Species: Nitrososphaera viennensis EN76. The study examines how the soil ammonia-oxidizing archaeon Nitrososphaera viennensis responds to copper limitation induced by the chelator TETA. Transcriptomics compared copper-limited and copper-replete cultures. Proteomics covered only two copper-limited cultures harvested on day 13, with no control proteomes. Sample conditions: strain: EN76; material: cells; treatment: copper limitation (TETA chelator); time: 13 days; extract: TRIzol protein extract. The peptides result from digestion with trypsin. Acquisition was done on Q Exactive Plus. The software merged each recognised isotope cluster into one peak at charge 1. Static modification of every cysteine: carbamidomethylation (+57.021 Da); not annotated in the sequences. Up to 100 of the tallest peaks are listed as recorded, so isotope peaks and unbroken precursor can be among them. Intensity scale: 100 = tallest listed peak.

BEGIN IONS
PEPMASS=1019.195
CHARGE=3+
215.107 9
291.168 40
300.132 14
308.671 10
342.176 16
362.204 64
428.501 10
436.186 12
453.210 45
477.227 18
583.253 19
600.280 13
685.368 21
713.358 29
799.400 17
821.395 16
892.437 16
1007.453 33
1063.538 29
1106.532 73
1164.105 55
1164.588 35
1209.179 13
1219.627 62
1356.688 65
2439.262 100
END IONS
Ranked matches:
1. GLGNQFLSIAAQSDALLHIVDASGSIDASGK (highly likely)
Molecular formula: C132H215N37O46
Share of listed intensity explained: 78%
Backbone bonds with an ion: 12 of 30
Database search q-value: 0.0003
Neutral mass: 3054.563 Da
Assigned peaks:
  291.168 y3
  300.132 internal-GNQ
  342.176 b4
  362.204 y4
  453.210 b5-NH3
  477.227 y5
  600.280 b6-NH3
  713.358 b7-NH3
  799.400 b8-H2O
  821.395 y9
  892.437 y10
  1007.453 y11
  1063.538 y22^2
  1106.532 y12
  1219.627 y13
  1356.688 y14
  2439.262 y25